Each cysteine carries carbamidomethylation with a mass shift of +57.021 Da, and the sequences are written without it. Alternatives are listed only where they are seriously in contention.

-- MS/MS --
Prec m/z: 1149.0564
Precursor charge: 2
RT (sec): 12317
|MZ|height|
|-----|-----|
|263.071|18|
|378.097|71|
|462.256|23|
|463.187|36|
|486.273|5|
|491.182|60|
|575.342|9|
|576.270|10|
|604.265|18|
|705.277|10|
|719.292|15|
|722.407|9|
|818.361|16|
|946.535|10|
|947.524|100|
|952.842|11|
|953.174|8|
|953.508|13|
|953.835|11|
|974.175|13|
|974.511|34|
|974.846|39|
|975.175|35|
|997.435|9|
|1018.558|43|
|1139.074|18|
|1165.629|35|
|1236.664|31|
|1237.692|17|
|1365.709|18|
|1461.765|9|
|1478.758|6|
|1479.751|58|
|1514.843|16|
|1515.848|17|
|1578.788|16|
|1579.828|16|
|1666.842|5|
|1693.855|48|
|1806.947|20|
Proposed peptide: DM[Oxidation]DLIDVNEAFAPQFLSVQ[Deamidated]K
Probability correct: 95%
Modifications: oxidation on M2 and deamidation on Q19 | Chemical formula: C102H157N23O35S | Calculated monoisotopic mass: 2296.0933 Da | Error: +2.1 ppm | Bond coverage: 14 of 19 | Source protein: 3-ketoacyl-CoA thiolase, mitochondrial (Acaa2, Q8BWT1) | Organism: Mus musculus
Ions assigned:
b2 263.071
b3 378.097
y4 462.256
a4 463.187
int. PQFL 486.273
b4 491.182
y5 575.342
a5 576.270
b5 604.265
b6 719.292
y6 722.407
b7 818.361
y8 947.524
y9 1018.558
y10 1165.629
y11 1236.664
y12 1365.709
y13 1479.751
y15 1693.855
y16 1806.947

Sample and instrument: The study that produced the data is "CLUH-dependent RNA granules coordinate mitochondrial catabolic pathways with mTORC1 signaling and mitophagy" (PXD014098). Derived from Mus musculus. Sample conditions: material: primary hepatocytes; genotype: liver-specific Cluh knockout. Proteins were subjected to digestion with trypsin. Fragmentation: HCD; instrument: Q Exactive.